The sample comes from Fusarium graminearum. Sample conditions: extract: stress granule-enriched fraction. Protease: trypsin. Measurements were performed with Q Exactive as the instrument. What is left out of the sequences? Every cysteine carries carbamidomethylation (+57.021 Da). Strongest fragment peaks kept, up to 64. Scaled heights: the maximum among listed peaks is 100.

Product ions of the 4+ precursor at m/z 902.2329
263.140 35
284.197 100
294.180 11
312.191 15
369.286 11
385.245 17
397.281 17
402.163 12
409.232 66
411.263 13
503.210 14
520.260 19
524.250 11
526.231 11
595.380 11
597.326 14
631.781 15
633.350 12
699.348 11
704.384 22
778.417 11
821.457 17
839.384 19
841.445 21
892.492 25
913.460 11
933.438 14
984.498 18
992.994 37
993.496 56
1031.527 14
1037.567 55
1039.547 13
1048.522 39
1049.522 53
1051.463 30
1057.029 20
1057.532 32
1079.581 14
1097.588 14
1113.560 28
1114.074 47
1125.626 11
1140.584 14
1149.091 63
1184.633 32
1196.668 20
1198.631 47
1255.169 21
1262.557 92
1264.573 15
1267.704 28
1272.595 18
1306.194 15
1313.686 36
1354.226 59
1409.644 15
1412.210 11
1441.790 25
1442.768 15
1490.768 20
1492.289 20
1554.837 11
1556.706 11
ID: VAIITQGTDPTLVAIQGEDEIKEFPVHAIE[Methyl]TEK, 0.45; else VAIITQGTDPTLVAIQGEDEIKEFPVHAIETE[Methyl]K, 0.45
The site of the modification is ambiguous.
From protein: adenosine kinase (FUG_LOCUS245057, A0A4U9ETQ3) | Observed mass: 3604.902 Da
Peak labels under the best match: {"b3": 284.197, "y20^2+": 1149.091, "y24^2+": 1354.226, "y17^2+ iso1": 993.496, "y9": 1037.567, "y21^2+": 1198.631, "y18-NH3^2+": 1048.522, "y17^2+": 992.994, "y11": 1313.686, "y18^2+ iso1": 1057.532, "y10": 1184.633, "y19^2+": 1113.560, "y12": 1441.790, "y6": 704.384, "y22^2+": 1255.169, "y7": 841.445, "y18^2+": 1057.029, "y27^2+": 1490.768, "y4": 520.260, "y17-NH3^2+": 984.498, "b4": 397.281, "internal-TLVA": 385.245, "b27-H2O^2+": 1442.768, "internal-PTL": 312.191, "y20-NH3^2+": 1140.584, "b11-H2O": 1079.581, "b11": 1097.588, "internal-PTLV": 411.263, "internal-QGTD": 402.163, "y5": 633.350, "y13": 1554.837, "a4": 369.286, "internal-PTLVAI": 595.380, "internal-PTL-H2O": 294.180}